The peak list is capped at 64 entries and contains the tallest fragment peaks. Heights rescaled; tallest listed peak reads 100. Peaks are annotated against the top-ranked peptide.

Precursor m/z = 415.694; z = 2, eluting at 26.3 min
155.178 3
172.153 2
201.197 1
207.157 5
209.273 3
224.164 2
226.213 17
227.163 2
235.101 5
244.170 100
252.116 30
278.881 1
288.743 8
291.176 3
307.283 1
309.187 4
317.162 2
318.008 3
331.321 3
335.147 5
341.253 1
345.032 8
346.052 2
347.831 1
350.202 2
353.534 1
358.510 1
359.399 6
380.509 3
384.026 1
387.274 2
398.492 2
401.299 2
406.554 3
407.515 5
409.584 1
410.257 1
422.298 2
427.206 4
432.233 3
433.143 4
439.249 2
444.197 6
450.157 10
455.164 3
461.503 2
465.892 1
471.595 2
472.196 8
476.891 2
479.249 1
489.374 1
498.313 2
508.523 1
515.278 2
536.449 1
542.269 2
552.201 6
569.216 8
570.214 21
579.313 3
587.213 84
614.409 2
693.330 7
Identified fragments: y2+ = 244.17, b2+ = 252.12, b4-NH3+ = 455.16, b4+ = 472.20, b5-H2O+ = 569.22, b5-NH3+ = 570.21, b5+ = 587.21, y6+ = 693.33
Candidate peptides:
  HNGYDPK (confidence 95%)
Formula: C36H51N11O12
Monoisotopic mass: 829.3719 Da
Share of listed intensity explained: 60%
From protein: Creatine kinase S-type, mitochondrial (CKMT2, A0A6J0TID5)
Species: Pogona vitticeps
Precursor neutral mass: 829.373 Da

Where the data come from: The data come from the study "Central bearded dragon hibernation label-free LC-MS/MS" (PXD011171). Sample source (organism): Pogona vitticeps. Protease: trypsin. Measurements were performed with Orbitrap Fusion Lumos as the instrument.